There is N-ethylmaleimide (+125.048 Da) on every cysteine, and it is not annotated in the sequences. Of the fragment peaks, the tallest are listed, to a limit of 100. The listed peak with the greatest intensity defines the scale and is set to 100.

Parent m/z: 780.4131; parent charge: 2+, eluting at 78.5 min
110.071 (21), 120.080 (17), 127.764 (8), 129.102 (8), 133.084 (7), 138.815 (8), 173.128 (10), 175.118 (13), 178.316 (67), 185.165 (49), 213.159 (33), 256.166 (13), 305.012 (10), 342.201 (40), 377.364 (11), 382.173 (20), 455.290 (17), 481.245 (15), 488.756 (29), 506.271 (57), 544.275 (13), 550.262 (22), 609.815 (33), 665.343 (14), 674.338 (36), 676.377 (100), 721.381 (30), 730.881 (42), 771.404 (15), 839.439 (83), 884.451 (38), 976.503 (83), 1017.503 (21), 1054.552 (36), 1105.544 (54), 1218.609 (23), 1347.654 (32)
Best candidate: VLELEHYGLPFSR
How sure: almost certain, 99%
Formula: C73H110N18O20
Precursor mass error: -1.7 ppm
Intensity explained: 79%
Observed mass: 1558.812 Da
Assignments: imm. H (110.071) | imm. F (120.080) | y(1)+ (175.118) | a(2)+ (185.165) | b(2)+ (213.159) | b(3)+ (342.201) | b(4)+ (455.290) | y(8)++ (488.756) | y(4)+ (506.271) | y(9)-H2O++ (544.275) | y(10)++ (609.815) | y(11)++ (674.338) | y(6)+ (676.377) | b(6)+ (721.381) | y(12)++ (730.881) | parent-H2O++ (771.404) | y(7)+ (839.439) | b(7)+ (884.451) | y(8)+ (976.503) | b(9)+ (1054.552) | y(9)+ (1105.544) | y(10)+ (1218.609) | y(11)+ (1347.654)

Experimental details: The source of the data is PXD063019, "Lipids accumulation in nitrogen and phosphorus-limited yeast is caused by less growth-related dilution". The study's record names Yarrowia lipolytica and Rhodotorula toruloides. Recorded for this sample: strain: IFO0880; material: cells; method: label-free data-dependent acquisition, Orbitrap Fusion Lumos. Peptides were generated by digestion with trypsin. Fragmented using HCD.